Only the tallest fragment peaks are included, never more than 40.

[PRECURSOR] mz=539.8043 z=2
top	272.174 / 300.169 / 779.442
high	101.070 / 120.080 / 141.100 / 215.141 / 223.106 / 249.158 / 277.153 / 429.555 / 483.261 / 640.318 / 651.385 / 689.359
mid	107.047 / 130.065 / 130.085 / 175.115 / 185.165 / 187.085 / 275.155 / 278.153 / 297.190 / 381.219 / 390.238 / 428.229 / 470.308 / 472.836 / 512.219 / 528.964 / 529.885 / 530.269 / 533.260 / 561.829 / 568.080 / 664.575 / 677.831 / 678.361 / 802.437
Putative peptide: LWQYLLSR 90%
Mods: none
Chemical formula: C52H79N13O12
Theoretical neutral mass: 1077.5971 Da
Share of listed intensity explained: 39%
Protein: Catechol O-methyltransferase domain-containing protein 1 (COMTD1, Q86VU5)
Organism: Homo sapiens
Neutral mass: 1077.594 Da
Residues whose order the peaks leave open: Y4-R8
Peak annotations: [(101.070, "imm Q"), (272.174, "a2"), (300.169, "b2"), (381.219, "y6-H2O++"), (390.238, "int YLL"), (428.229, "b3"), (470.308, "y4-H2O"), (483.261, "y7++"), (651.385, "y5"), (779.442, "y6")]

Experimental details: Sample organism: Homo sapiens. The peptides come from proteins digested with trypsin. The mass spectrometer used for acquisition was 6550 iFunnel Q-TOF LC/MS.